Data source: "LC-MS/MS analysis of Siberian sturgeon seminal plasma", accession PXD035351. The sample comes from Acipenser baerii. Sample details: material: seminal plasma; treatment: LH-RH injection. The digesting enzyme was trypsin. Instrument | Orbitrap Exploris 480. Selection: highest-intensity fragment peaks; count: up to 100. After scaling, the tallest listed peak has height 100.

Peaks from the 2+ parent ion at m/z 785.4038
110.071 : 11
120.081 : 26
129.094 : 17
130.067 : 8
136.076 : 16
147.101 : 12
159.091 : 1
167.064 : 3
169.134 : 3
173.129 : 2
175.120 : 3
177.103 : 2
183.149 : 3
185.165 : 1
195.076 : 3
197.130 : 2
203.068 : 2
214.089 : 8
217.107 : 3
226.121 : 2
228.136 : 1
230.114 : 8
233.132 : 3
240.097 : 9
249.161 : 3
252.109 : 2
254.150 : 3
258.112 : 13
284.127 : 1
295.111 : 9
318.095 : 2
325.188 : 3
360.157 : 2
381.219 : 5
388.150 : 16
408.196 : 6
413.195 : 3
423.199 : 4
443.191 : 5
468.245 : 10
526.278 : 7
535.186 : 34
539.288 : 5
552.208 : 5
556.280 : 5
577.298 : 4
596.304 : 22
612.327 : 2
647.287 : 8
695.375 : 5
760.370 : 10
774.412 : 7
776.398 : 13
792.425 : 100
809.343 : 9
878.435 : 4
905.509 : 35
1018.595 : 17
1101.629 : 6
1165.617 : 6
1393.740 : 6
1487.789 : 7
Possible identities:
- QEFM[Oxidation]ILPVGASSFK [99%]
Modifications: oxidation on M4
Formula: C72H112N16O21S
Mass error: +1.4 ppm
Share of listed intensity explained: 70%
Backbone bonds with an ion: 10 of 13
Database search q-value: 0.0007
Precursor neutral mass: 1568.793 Da
Termini: one end was not made by the enzyme
Order not fixed by the main ion series: Q1-E2, S12-K14
Ion assignments: 120.081 = immonium F | 169.134 = internal PV-CO | 197.130 = internal PV | 228.136 = internal VGA | 230.114 = a2+ | 240.097 = b2-H2O+ | 254.150 = internal PVG | 258.112 = b2+ | 295.111 = internal FM[Oxidation] | 325.188 = internal PVGA | 381.219 = y3+ | 388.150 = b3-NH3+ | 408.196 = internal FM[Oxidation]I | 468.245 = y4+ | 535.186 = b4-NH3+ | 539.288 = y5+ | 552.208 = b4+ | 596.304 = y6+ | 647.287 = b5-H2O+ | 695.375 = y7+ | 760.370 = b6-H2O+ | 774.412 = y8-H2O+ | 776.398 = parent-H2O++ | 792.425 = y8+ | 905.509 = y9+ | 1018.595 = y10+ | 1101.629 = y11-CH4SO+ | 1165.617 = y11+